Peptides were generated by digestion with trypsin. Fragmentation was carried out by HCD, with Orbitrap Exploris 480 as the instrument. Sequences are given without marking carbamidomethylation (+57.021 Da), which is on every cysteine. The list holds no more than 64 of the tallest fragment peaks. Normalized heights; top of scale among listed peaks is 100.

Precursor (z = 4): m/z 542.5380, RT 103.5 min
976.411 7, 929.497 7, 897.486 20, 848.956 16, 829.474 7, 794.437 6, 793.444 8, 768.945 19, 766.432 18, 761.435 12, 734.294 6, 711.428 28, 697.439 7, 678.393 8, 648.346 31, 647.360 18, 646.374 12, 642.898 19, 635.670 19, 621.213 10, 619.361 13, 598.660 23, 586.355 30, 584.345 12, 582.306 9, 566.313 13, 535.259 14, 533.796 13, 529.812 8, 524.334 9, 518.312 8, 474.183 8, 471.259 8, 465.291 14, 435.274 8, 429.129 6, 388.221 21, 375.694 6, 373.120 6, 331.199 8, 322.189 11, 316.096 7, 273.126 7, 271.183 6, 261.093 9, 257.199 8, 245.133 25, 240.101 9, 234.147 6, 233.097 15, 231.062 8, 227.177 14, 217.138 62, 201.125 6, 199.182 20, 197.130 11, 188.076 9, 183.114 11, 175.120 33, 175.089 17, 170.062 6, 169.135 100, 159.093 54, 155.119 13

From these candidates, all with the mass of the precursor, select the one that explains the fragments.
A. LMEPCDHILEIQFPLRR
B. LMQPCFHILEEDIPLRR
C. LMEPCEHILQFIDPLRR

It is A, LMEPCDHILEIQFPLRR.

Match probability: 99%
Peak annotations: 175.120 (y1); 271.183 (y4^2); 465.291 (y7^2); 529.812 (y8^2); 586.355 (y9^2); 642.898 (y10^2); 711.428 (y11^2); 768.945 (y12^2); 848.956 (y13^2); 566.313 (y13^3); 897.486 (y14^2); 598.660 (y14^3); 245.133 (b2); 524.334 (y4-17); 217.138 (a2); 373.120 (int. PCD)
Probable second peptide in the scan: KKPVALLM[Oxidation]HGLLGSADDWLLM[Oxidation]GPSK, 5+, precursor 542.70. Ions: 234.147 (y2); 257.199 (b2); 331.199 (y3); 388.221 (y4); 535.259 (y5); 648.346 (y6)